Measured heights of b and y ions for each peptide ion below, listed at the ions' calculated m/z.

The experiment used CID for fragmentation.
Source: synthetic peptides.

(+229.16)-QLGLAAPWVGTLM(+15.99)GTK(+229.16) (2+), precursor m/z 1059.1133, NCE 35
[358.229, 11] [b1]
[376.276, 5] [y1]
[471.313, 11] [b2]
[477.323, 2] [y2]
[528.334, 20] [b3]
[534.345, 8] [y3]
[641.418, 36] [b4]
[667.871, 1] [y10^2+]
[681.380, 3] [y4]
[712.456, 70] [b5]
[783.493, 100] [b6]
[794.464, 2] [y5]
[880.545, 2] [b7]
[895.512, 3] [y6]
[952.534, 21] [y7]
[1066.625, 6] [b8]
[1165.693, 19] [b9]
[1222.715, 4] [b10]
[1237.681, 3] [y9]
[1323.762, 4] [b11]
[1334.734, 66] [y10]
[1405.771, 18] [y11]
[1436.846, 4] [b12]
[1476.808, 11] [y12]
[1583.882, 6] [b13]
[1589.892, 2] [y13]
[1646.914, 5] [y14]
[1741.951, 1] [b15]
[1759.998, 4] [y15]

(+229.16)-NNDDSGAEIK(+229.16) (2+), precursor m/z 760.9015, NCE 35
[344.213, 8] [b1]
[376.276, 36] [y1]
[458.256, 11] [b2]
[489.360, 28] [y2]
[532.277, 3] [y8^2+]
[573.283, 53] [b3]
[589.299, 11] [y9^2+]
[618.402, 11] [y3]
[688.310, 100] [b4]
[689.440, 31] [y4]
[746.461, 50] [y5]
[775.342, 8] [b5]
[832.363, 14] [b6]
[833.493, 69] [y6]
[903.401, 8] [b7]
[948.520, 42] [y7]
[1032.443, 31] [b8]
[1063.547, 11] [y8]
[1145.527, 19] [b9]
[1177.590, 8] [y9]

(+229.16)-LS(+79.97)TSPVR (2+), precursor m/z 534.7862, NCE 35
[175.119, 26] [y1]
[229.640, 23] [y4^2+]
[274.187, 8] [y2]
[280.164, 2] [y5^2+]
[343.254, 14] [b1]
[371.240, 82] [y3]
[458.272, 46] [y4]
[510.253, 49] [b2]
[559.320, 100] [y5]
[611.300, 24] [b3]
[698.332, 18] [b4]
[726.318, 7] [y6]
[795.385, 16] [b5]
[894.453, 32] [b6]

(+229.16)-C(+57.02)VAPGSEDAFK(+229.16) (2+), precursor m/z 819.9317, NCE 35
[376.276, 14] [y1]
[390.201, 34] [b1]
[489.269, 44] [b2]
[523.344, 7] [y2]
[540.282, 2] [y8^2+]
[560.306, 66] [b3]
[575.801, 1] [y9^2+]
[594.381, 62] [y3]
[657.359, 1] [b4]
[709.408, 9] [y4]
[714.381, 2] [b5]
[801.413, 6] [b6]
[838.451, 2] [y5]
[925.483, 4] [y6]
[930.455, 6] [b7]
[982.504, 11] [y7]
[1045.482, 42] [b8]
[1079.557, 100] [y8]
[1116.519, 5] [b9]
[1150.594, 29] [y9]
[1249.663, 13] [y10]
[1263.588, 7] [b10]

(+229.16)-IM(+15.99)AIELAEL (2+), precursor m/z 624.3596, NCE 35
[261.145, 6] [y2]
[332.182, 3] [y3]
[343.254, 100] [b1]
[445.266, 5] [y4]
[490.290, 3] [b2]
[561.327, 3] [b3]
[574.308, 11] [y5]
[674.411, 11] [b4]
[803.453, 16] [b5]
[916.538, 21] [b6]
[987.575, 30] [b7]
[1116.617, 3] [b8]

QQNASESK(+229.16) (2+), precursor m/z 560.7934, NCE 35
[257.124, 7] [b2]
[371.167, 2] [b3]
[375.713, 2] [y5^2+]
[376.276, 38] [y1]
[432.735, 15] [y6^2+]
[442.204, 8] [b4]
[463.308, 100] [y2]
[496.764, 4] [y7^2+]
[529.237, 20] [b5]
[592.350, 57] [y3]
[658.279, 6] [b6]
[679.382, 84] [y4]
[745.311, 3] [b7]
[750.419, 10] [y5]
[864.462, 17] [y6]

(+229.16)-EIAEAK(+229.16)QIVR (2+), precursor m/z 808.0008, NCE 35
[274.187, 9] [y2]
[359.213, 74] [b1]
[387.271, 41] [y3]
[436.798, 3] [y5^2+]
[472.297, 74] [b2]
[515.330, 52] [y4]
[536.837, 9] [y7^2+]
[543.334, 35] [b3]
[550.839, 12] [b6^2+]
[572.356, 25] [y8^2+]
[614.869, 52] [b7^2+]
[628.898, 81] [y9^2+]
[671.411, 71] [b8^2+]
[672.377, 88] [b4]
[720.945, 100] [b9^2+]
[743.414, 59] [b5]
[872.588, 25] [y5]
[943.625, 94] [y6]
[1072.668, 48] [y7]
[1100.672, 19] [b6]
[1143.705, 81] [y8]
[1228.730, 13] [b7]
[1256.789, 65] [y9]
[1341.814, 23] [b8]
[1440.883, 59] [b9]

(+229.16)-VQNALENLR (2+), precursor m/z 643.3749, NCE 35
[288.203, 6] [y2]
[322.690, 1] [y5^2+]
[329.239, 45] [b1]
[358.208, 1] [y6^2+]
[402.246, 59] [y3]
[457.297, 30] [b2]
[479.259, 2] [y8^2+]
[531.289, 12] [y4]
[571.340, 64] [b3]
[715.410, 23] [y6]
[755.461, 68] [b5]
[829.453, 37] [y7]
[884.504, 100] [b6]
[957.511, 83] [y8]
[998.547, 56] [b7]
[1111.631, 30] [b8]

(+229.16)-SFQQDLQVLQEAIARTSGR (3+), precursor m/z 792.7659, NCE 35
[317.202, 5] [b1]
[319.172, 1] [y3]
[324.183, 2] [y6^2+]
[416.243, 24] [y8^2+]
[420.220, 8] [y4]
[464.271, 9] [b2]
[480.765, 4] [y9^2+]
[544.794, 2] [y10^2+]
[576.321, 2] [y5]
[592.329, 18] [b3]
[601.336, 6] [y11^2+]
[647.358, 6] [y6]
[650.870, 5] [y12^2+]
[714.900, 5] [y13^2+]
[720.388, 14] [b4]
[760.442, 6] [y7]
[771.442, 100] [y14^2+]
[828.955, 6] [y15^2+]
[831.480, 5] [y8]
[835.415, 87] [b5]
[892.984, 13] [y16^2+]
[948.499, 17] [b6]
[957.014, 11] [y17^2+]
[960.522, 2] [y9]
[979.039, 13] [b15^2+]
[1029.563, 5] [b16^2+]
[1030.548, 30] [y18^2+]
[1073.079, 7] [b17^2+]
[1076.557, 20] [b7]
[1088.581, 4] [y10]
[1101.589, 16] [b18^2+]
[1175.626, 15] [b8]
[1201.665, 3] [y11]
[1288.710, 8] [b9]
[1416.768, 1] [b10]
[1428.792, 1] [y13]
[1545.811, 4] [b11]

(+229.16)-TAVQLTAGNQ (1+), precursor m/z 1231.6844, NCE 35
[402.255, 15] [b2]
[490.226, 2] [y5]
[501.323, 33] [b3]
[603.310, 2] [y6]
[629.382, 80] [b4]
[731.368, 3] [y7]
[742.466, 88] [b5]
[830.437, 1] [y8]
[843.514, 92] [b6]
[914.551, 73] [b7]
[971.572, 53] [b8]
[1085.615, 100] [b9]

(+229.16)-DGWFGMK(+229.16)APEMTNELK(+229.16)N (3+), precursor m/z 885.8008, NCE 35
[345.197, 30] [b1]
[402.219, 8] [b2]
[474.272, 2] [y6^2+]
[490.319, 11] [y2]
[588.298, 25] [b3]
[603.403, 18] [y3]
[604.313, 4] [y8^2+]
[640.847, 81] [b7^2+]
[652.840, 4] [y9^2+]
[676.365, 100] [b8^2+]
[688.358, 2] [y10^2+]
[724.892, 8] [b9^2+]
[732.445, 10] [y4]
[735.366, 24] [b4]
[789.413, 63] [b10^2+]
[792.388, 20] [b5]
[846.488, 15] [y5]
[854.933, 29] [b11^2+]
[866.987, 12] [y11^2+]
[905.457, 9] [b12^2+]
[923.428, 19] [b6]
[932.507, 7] [y12^2+]
[947.536, 22] [y6]
[961.018, 33] [y13^2+]
[962.479, 22] [b13^2+]
[1027.000, 56] [b14^2+]
[1034.552, 16] [y14^2+]
[1078.576, 29] [y7]
[1083.542, 35] [b15^2+]
[1127.592, 11] [y15^2+]
[1156.103, 58] [y16^2+]
[1207.619, 4] [y8]
[1262.171, 1] [b16^2+]
[1280.686, 11] [b7]
[1304.672, 51] [y9]
[1351.723, 19] [b8]
[1375.709, 14] [y10]
[1577.819, 2] [b10]
[1708.859, 2] [b11]